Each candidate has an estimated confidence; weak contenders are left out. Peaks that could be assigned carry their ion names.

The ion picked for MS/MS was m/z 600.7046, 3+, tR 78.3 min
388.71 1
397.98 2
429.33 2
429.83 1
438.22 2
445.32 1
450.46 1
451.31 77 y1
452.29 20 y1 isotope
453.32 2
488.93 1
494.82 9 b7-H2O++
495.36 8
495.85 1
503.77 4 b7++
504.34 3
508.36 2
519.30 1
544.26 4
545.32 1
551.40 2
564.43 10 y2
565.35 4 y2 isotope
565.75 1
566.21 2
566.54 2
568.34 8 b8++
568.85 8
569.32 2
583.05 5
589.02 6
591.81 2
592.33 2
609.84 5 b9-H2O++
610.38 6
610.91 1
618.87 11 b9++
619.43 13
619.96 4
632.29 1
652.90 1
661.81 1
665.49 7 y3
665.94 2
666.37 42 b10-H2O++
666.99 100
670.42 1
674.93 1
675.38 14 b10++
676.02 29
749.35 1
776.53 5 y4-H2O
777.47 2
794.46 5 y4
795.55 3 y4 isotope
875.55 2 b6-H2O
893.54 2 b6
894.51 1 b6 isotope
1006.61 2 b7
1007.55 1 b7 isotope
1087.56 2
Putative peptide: (tmtpro)-LTVTSSIETIK(tmtpro), very high, 99%
Modifications: a TMTpro tag on the N-terminus and a TMTpro tag on K11 | Formula: C68[13C]14H144N14[15N]4O25 | Monoisotopic mass: 1799.0901 Da | Measured neutral mass: 1799.092 Da | Residues whose order the peaks leave open: L1-S6

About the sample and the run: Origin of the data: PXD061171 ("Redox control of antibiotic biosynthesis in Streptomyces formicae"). The sample originates from Streptomyces formicae. Sample details: material: whole-cell biomass; medium: SFM agar; time: 5 days growth. Digested with trypsin. The peptide ions were fragmented by CID; the mass spectrometer was Orbitrap Eclipse. The fragment scans are low resolution (about ±0.5 m/z).